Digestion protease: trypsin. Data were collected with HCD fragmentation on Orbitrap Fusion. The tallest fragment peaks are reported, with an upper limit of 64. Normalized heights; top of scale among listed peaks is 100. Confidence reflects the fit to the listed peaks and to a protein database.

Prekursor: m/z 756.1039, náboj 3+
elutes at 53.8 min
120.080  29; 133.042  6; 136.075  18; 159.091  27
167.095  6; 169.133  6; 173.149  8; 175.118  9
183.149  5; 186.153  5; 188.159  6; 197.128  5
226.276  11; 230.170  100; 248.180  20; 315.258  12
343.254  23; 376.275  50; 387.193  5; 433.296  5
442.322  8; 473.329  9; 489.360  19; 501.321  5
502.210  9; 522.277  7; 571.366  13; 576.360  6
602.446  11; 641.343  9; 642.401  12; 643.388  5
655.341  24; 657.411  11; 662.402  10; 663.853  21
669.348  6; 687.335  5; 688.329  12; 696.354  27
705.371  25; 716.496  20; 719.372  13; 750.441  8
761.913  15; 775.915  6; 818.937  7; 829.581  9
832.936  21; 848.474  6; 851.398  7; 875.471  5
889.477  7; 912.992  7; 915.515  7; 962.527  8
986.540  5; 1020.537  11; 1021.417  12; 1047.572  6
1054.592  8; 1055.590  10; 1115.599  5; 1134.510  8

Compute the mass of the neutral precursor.
2265.290 Da, the result of (m/z minus 1.00728) times 3.

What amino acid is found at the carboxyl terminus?
K = lysine.

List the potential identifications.
(+229.16)-LVEALC(+57.02)AEH(+57.02)QINLIK(+229.16)
Certainty: 90%

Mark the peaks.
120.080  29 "unassigned"; 133.042  6 "immonium C(cam)"; 136.075  18 "unassigned"; 159.091  27 "unassigned"
167.095  6 "unassigned"; 169.133  6 "unassigned"; 173.149  8 "unassigned"; 175.118  9 "unassigned"
183.149  5 "unassigned"; 186.153  5 "unassigned"; 188.159  6 "unassigned"; 197.128  5 "unassigned"
226.276  11 "unassigned"; 230.170  100 "cleaved tag"; 248.180  20 "unassigned"; 315.258  12 "a1"
343.254  23 "b1"; 376.275  50 "y1"; 387.193  5 "unassigned"; 433.296  5 "unassigned"
442.322  8 "b2"; 473.329  9 "unassigned"; 489.360  19 "y2"; 501.321  5 "unassigned"
502.210  9 "unassigned"; 522.277  7 "unassigned"; 571.366  13 "b3"; 576.360  6 "y7^2"
602.446  11 "y3"; 641.343  9 "unassigned"; 642.401  12 "b4"; 643.388  5 "unassigned"
655.341  24 "b9^2"; 657.411  11 "unassigned"; 662.402  10 "unassigned"; 663.853  21 "unassigned"
669.348  6 "unassigned"; 687.335  5 "unassigned"; 688.329  12 "unassigned"; 696.354  27 "unassigned"
705.371  25 "unassigned"; 716.496  20 "y4"; 719.372  13 "b10^2"; 750.441  8 "unassigned"
761.913  15 "unassigned"; 775.915  6 "b11^2"; 818.937  7 "unassigned"; 829.581  9 "y5"
832.936  21 "b12^2"; 848.474  6 "y12^2"; 851.398  7 "unassigned"; 875.471  5 "unassigned"
889.477  7 "b13^2"; 912.992  7 "y13^2"; 915.515  7 "b6"; 962.527  8 "y14^2"
986.540  5 "unassigned"; 1020.537  11 "unassigned"; 1021.417  12 "unassigned"; 1047.572  6 "unassigned"
1054.592  8 "unassigned"; 1055.590  10 "unassigned"; 1115.599  5 "b8"; 1134.510  8 "unassigned"

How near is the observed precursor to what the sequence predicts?
The theoretical m/z is 756.1046, which gives an error of -1.0 ppm.

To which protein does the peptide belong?
Small ribosomal subunit protein eS12 (RPS12, P25398), residues 64 to 78.

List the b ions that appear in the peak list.
b1, b2, b3, b4, b6, b8, b9, b10, b11, b12 and b13.